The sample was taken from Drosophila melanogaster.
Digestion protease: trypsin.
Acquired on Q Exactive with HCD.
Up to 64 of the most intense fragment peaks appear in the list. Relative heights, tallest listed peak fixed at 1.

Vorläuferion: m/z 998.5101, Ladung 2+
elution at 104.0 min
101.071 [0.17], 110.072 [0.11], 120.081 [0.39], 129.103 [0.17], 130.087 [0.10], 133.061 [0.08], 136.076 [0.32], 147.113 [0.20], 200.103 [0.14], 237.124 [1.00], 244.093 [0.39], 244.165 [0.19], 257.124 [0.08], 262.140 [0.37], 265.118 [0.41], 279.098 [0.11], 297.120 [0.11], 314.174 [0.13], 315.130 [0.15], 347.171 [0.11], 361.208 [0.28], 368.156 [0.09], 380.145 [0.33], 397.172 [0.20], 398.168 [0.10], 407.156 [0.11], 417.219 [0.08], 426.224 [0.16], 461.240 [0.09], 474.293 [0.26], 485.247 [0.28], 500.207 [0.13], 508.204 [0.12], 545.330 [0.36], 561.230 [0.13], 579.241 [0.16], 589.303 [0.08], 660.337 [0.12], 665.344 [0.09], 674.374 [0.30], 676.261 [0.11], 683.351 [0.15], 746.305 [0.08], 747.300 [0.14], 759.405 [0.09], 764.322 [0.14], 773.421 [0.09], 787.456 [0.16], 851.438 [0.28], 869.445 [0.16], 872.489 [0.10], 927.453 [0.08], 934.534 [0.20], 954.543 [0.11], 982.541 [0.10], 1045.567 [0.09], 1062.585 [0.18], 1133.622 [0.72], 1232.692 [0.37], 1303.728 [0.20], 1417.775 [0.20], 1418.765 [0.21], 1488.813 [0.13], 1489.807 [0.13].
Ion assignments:
m/z 237.124: a2
m/z 1133.622: y10
m/z 265.118: b2
m/z 244.093: internal DQ
m/z 120.081: immonium F
m/z 262.140: y2
m/z 1232.692: y11
m/z 545.330: y5
m/z 380.145: b3
m/z 136.076: immonium Y
m/z 674.374: y6
m/z 361.208: y3
m/z 474.293: y4
m/z 934.534: y8
m/z 147.113: y1
m/z 1417.775: y13
m/z 1303.728: y12
m/z 1062.585: y9
m/z 101.071: immonium Q
m/z 129.103: y1-H2O
m/z 787.456: y7
m/z 579.241: b5
m/z 315.130: internal DQA
m/z 764.322: b7
m/z 200.103: internal QA
m/z 747.300: b7-NH3
m/z 561.230: b5-H2O
m/z 1489.807: y14 M+1
m/z 314.174: internal IEA
m/z 1488.813: y14
m/z 508.204: b4
m/z 407.156: internal YDQ
m/z 347.171: internal AQF
m/z 676.261: b6-NH3
m/z 279.098: internal YD
m/z 130.087: y1-NH3
m/z 461.240: internal FIEA
m/z 1045.567: y9-NH3
m/z 257.124: internal ANA
m/z 746.305: b7-H2O
Best candidate: TYDQANAVAQFIEALVDK, strong
Elemental formula: C89H138N22O30
Monoisotopic mass: 1994.9949 Da
Precursor mass error: +5.4 ppm
Cleavages seen: 16 of 17
Protein's organism: Drosophila melanogaster